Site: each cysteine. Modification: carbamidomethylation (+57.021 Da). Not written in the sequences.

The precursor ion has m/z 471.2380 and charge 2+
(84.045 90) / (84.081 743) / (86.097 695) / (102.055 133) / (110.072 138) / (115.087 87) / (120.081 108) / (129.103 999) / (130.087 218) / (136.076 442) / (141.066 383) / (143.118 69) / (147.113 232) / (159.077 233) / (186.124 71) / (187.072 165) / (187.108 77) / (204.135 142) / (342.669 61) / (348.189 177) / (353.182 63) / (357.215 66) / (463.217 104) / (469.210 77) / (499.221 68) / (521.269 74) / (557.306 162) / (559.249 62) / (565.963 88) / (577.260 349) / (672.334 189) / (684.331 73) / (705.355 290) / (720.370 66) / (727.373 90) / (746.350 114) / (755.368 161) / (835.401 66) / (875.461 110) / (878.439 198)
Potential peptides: no reliable match

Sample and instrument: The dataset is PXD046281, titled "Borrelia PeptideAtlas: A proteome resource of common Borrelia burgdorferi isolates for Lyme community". Sample source (organism): Borreliella burgdorferi. The sample: run type: fraction series; strain: B31-5A4; extract: total proteome, high pH reversed-phase fractionation; fraction: fraction 13.